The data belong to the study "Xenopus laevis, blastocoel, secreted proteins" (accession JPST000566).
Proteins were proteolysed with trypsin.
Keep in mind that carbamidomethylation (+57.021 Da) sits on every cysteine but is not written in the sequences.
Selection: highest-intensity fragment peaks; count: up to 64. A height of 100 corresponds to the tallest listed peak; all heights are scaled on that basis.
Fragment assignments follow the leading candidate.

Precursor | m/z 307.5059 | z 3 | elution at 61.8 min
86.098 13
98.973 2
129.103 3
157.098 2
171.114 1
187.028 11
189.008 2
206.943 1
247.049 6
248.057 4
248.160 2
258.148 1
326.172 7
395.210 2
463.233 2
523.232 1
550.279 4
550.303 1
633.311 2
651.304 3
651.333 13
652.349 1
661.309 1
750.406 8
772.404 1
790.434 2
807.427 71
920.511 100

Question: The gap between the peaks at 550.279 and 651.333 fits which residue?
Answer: The spacing of 101.054 matches threonine (T), whose residue mass is 101.048.

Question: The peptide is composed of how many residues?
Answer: The peptide is 8 residues long.

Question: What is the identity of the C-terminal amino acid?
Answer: That is lysine (K).

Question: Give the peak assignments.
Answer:
y4	550.279
y5	651.333
y5++	326.172
y6	750.406
y7	807.427
b2	171.114
y1-H2O	129.103
y5-H2O	633.311
y7-H2O++	395.210
p	920.511
internal GV	157.098
internal GVT	258.148
immonium L/I	86.098

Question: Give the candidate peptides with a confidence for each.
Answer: IGVTSCRK
Certainty: 99%